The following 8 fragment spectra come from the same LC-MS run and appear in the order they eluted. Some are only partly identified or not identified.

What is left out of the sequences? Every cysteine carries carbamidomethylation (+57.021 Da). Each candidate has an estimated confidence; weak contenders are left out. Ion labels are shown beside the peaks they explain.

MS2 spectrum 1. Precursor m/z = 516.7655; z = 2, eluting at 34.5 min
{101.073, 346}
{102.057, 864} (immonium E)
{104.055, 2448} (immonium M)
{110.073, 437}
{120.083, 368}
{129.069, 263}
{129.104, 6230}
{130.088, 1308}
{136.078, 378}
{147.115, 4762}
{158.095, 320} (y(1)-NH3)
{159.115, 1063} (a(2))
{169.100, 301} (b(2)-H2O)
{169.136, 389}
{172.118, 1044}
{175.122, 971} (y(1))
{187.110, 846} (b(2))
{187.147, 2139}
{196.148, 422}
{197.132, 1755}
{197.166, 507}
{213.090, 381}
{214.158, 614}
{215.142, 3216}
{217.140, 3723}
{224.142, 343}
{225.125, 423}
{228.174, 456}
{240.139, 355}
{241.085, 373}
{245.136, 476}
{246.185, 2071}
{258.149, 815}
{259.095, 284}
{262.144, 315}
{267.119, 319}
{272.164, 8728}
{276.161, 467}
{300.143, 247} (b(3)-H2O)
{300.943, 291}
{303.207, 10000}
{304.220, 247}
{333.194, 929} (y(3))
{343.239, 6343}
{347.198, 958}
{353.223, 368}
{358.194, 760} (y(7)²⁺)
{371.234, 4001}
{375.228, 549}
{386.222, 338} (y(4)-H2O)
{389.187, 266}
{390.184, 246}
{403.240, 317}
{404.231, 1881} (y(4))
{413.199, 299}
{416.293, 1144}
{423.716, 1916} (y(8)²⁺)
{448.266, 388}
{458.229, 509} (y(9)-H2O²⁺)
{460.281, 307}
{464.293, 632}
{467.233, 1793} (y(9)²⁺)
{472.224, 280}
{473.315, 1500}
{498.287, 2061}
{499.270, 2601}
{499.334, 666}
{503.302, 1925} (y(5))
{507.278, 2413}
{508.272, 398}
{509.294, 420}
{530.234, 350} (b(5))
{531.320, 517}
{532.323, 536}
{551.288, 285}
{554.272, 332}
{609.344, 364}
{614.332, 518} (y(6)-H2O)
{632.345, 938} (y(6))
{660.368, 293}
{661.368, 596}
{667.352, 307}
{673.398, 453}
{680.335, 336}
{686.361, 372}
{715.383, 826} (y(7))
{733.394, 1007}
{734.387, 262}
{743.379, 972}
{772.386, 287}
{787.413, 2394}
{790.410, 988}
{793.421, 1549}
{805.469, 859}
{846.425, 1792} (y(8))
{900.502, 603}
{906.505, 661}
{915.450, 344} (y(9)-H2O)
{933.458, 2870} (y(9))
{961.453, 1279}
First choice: VSMT[Dehydrated]EVAGTR, likely

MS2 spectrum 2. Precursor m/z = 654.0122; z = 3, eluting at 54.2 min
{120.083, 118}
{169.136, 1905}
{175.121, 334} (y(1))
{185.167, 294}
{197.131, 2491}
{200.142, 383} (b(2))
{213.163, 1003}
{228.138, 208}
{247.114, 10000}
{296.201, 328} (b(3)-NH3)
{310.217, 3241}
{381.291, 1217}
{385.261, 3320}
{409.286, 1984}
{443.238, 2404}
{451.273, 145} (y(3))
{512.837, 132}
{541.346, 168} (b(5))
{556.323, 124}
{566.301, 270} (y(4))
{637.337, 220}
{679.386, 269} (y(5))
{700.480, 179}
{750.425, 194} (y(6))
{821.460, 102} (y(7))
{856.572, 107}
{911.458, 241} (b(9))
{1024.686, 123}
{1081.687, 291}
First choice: KALVETN[Ammonia-loss]GDIDAAIDYLR, long shot

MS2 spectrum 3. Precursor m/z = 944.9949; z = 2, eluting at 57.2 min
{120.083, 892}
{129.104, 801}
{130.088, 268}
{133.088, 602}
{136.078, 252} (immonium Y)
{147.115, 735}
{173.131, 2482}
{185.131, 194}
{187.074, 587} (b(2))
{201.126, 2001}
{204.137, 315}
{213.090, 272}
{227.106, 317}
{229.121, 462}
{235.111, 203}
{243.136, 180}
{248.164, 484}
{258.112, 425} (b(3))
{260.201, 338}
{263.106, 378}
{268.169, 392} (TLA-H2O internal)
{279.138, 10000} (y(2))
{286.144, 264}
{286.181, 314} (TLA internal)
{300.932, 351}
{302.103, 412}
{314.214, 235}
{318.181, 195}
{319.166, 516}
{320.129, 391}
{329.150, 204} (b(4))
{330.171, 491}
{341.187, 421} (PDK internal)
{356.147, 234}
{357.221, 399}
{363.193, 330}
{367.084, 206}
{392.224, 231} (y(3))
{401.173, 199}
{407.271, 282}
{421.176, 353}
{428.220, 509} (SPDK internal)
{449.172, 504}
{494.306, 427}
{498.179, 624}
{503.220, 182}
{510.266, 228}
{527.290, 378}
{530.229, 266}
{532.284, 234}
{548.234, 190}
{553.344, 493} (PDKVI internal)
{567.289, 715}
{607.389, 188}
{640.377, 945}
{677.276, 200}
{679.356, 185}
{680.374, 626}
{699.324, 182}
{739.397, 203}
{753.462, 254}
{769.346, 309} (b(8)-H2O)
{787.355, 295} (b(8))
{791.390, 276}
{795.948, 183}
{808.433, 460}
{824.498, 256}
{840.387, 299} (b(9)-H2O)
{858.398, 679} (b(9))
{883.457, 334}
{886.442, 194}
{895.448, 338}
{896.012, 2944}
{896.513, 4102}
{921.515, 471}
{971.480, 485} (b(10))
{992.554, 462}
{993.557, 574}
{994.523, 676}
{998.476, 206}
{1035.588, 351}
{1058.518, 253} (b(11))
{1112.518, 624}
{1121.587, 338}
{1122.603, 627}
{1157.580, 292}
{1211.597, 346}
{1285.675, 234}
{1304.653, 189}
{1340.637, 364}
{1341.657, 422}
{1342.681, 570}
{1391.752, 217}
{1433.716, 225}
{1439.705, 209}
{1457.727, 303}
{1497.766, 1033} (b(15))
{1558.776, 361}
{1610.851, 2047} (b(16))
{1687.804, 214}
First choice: DAAADETLAISPDKVIPY, near certain

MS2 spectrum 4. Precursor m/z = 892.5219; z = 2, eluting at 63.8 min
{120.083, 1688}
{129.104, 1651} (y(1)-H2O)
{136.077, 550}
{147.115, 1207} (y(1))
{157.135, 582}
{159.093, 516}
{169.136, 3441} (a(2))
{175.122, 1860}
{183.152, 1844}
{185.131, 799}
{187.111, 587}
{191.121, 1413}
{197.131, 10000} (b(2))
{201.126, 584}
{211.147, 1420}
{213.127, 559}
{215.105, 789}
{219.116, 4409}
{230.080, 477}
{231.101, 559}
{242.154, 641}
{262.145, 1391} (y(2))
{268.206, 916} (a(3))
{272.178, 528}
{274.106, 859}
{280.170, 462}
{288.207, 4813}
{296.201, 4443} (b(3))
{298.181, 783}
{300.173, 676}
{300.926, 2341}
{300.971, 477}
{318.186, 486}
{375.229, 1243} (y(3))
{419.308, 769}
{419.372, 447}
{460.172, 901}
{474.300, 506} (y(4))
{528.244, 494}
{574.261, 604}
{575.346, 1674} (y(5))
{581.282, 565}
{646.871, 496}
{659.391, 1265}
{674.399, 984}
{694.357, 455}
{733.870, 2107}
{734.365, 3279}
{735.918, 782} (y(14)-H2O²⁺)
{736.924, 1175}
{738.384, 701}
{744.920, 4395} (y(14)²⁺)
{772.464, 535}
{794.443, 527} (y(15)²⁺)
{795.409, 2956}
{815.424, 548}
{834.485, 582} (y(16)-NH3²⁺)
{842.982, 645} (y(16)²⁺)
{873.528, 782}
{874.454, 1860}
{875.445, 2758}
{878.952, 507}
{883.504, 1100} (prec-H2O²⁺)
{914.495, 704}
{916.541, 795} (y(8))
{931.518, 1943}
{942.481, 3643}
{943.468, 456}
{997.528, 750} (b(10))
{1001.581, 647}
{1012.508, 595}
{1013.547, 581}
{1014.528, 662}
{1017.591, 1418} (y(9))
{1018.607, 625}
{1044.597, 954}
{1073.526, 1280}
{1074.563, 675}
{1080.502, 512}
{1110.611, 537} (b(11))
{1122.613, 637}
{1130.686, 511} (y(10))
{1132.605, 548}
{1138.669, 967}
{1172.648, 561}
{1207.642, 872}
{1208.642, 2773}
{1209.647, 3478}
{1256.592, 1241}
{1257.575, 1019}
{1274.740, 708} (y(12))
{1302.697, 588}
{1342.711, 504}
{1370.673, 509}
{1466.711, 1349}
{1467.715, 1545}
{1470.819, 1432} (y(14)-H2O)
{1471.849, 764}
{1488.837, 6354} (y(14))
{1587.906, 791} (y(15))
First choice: VPVP[Oxidation]TGSLTELVTVLDK, likely

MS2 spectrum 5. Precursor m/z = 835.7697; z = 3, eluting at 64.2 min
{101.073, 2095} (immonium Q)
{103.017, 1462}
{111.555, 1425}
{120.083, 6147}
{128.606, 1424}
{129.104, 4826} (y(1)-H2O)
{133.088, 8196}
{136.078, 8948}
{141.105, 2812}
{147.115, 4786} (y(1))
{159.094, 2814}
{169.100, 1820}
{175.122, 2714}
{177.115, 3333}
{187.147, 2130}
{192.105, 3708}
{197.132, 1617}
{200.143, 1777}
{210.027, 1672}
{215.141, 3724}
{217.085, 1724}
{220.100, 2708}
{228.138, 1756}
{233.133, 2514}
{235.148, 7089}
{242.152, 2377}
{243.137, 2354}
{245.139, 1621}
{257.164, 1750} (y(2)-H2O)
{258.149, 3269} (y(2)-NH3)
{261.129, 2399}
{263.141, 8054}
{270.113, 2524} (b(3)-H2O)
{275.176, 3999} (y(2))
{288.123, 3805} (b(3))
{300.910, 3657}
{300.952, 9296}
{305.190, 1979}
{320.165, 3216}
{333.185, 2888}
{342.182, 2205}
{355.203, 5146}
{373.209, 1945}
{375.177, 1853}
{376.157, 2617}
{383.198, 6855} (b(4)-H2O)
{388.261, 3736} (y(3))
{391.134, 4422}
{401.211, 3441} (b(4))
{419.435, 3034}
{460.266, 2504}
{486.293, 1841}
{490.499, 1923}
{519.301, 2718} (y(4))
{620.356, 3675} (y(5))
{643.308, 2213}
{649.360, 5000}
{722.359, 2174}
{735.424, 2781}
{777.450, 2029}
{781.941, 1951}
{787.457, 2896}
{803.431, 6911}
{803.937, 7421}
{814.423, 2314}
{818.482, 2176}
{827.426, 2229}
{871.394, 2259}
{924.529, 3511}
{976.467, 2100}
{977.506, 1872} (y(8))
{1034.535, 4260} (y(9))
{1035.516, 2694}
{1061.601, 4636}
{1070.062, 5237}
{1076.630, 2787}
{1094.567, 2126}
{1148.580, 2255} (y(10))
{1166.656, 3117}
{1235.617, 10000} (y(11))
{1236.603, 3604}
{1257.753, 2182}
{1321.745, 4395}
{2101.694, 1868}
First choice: ADTIITNALENISNGDELTMIQK at M+1, very likely

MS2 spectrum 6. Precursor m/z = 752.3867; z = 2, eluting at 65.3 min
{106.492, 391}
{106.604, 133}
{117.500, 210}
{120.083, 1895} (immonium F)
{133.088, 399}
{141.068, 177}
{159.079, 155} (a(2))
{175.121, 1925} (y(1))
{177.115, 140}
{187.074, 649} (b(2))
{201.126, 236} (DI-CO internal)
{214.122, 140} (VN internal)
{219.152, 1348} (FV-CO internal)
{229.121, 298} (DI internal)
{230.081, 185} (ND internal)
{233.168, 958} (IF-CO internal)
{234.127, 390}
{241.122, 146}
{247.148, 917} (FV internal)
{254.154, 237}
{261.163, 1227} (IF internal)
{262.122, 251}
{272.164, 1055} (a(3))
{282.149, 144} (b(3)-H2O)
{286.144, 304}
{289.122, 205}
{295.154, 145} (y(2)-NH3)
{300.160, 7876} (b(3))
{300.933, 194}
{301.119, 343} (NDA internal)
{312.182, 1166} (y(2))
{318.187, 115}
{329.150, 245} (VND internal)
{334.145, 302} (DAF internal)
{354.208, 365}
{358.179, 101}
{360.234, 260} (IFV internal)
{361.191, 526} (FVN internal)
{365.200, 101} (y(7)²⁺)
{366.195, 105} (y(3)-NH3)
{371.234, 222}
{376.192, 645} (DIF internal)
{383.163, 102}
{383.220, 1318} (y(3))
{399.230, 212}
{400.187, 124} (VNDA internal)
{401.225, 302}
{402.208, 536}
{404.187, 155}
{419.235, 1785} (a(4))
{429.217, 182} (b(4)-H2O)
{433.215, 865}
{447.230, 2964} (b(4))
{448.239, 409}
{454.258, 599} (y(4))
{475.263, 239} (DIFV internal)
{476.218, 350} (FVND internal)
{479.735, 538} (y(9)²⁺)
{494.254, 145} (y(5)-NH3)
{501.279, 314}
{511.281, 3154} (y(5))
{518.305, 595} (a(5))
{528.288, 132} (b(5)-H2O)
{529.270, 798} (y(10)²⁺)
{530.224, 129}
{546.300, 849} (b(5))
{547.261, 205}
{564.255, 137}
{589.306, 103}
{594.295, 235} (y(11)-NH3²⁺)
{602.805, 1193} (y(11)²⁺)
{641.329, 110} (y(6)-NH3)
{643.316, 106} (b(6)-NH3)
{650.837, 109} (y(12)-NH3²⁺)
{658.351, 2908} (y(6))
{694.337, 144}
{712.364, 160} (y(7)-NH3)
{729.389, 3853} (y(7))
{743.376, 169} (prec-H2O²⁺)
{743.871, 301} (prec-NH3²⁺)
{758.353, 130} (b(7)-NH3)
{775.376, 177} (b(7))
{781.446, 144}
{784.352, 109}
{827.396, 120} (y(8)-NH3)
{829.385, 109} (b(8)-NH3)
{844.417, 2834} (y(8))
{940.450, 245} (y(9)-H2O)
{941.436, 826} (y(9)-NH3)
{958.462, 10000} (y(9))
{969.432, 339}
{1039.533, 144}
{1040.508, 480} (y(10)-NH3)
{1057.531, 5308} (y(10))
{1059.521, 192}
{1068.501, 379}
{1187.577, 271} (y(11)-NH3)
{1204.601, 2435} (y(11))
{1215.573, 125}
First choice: ADIFVNDAFGAAHR, near certain

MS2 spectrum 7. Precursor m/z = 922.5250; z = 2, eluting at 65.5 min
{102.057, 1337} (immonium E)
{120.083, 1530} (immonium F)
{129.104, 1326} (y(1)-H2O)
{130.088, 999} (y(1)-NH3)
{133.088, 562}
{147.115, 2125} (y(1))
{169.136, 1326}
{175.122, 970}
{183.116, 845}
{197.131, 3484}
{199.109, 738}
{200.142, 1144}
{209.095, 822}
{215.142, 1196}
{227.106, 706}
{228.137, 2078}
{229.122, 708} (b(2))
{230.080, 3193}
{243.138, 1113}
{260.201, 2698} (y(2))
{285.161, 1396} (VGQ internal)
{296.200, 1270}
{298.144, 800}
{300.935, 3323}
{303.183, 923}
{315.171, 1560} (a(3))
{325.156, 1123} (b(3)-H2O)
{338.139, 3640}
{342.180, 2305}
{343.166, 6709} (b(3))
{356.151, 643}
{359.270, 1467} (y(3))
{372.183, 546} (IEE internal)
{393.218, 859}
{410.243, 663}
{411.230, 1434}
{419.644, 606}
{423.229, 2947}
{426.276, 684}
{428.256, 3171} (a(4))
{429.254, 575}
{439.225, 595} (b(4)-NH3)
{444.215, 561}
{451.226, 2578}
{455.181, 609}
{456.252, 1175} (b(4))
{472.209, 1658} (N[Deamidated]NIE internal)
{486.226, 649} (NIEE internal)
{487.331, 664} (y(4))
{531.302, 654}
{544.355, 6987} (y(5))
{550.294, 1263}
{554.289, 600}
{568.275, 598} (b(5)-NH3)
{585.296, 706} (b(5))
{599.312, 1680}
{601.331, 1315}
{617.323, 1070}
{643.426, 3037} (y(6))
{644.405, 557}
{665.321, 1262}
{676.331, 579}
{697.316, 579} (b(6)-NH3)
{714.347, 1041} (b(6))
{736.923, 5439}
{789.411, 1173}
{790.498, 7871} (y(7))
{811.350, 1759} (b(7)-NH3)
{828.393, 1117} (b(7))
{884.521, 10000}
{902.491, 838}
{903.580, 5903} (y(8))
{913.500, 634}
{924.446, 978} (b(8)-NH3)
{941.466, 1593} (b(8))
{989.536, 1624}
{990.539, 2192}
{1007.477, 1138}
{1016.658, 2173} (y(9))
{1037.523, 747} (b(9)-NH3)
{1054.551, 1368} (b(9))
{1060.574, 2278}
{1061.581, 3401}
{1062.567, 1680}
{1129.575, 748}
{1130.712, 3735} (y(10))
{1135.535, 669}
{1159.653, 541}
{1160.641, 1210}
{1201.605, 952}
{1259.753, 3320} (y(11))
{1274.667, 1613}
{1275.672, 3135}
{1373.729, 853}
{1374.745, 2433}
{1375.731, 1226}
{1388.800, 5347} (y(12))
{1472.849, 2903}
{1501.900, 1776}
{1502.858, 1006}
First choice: IN[Deamidated]NIEENLIFVGQVLK, likely; or INN[Deamidated]IEENLIFVGQVLK, long shot
The fragments leave the site open.

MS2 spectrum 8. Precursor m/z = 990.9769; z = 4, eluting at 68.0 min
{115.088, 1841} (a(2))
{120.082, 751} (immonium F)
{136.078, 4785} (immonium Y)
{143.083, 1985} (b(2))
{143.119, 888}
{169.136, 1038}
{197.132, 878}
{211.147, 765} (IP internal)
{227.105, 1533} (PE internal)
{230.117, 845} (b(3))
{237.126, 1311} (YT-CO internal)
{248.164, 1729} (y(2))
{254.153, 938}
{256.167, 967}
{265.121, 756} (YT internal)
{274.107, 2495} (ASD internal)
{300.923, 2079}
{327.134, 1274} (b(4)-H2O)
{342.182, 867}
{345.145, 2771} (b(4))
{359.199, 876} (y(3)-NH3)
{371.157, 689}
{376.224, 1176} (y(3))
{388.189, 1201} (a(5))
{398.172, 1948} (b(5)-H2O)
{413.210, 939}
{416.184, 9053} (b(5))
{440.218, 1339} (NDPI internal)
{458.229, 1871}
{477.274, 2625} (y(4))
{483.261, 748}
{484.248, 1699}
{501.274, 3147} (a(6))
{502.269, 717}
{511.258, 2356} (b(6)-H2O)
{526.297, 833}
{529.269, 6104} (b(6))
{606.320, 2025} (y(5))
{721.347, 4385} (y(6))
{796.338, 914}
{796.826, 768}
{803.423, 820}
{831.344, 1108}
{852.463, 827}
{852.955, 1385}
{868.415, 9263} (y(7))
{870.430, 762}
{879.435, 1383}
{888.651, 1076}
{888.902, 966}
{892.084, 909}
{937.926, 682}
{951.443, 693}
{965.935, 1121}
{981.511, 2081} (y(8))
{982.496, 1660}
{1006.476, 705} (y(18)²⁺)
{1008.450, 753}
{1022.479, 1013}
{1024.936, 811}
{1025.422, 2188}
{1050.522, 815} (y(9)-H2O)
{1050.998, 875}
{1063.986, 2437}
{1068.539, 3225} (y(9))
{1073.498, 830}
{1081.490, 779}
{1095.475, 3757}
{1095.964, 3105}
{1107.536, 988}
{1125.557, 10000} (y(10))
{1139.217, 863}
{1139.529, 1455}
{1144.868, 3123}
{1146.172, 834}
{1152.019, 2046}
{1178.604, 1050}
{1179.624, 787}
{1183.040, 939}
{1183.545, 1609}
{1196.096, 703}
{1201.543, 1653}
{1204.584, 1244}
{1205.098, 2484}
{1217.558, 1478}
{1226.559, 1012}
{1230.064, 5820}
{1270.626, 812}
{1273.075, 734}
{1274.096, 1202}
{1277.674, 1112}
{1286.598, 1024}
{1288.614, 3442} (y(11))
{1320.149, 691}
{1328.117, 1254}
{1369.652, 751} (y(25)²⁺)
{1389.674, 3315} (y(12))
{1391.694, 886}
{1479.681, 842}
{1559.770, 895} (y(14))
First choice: AASDAIPETFGYTNDPIVSSDIVGITYGSLFDETQTK and a calcium ion in place of two protons (+37.947 Da), position not fixed by the fragments, very likely

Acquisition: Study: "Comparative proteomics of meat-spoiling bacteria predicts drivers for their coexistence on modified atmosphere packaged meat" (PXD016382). The digesting enzyme was trypsin. Spectra were acquired by HCD fragmentation; the instrument was Q Exactive HF-X.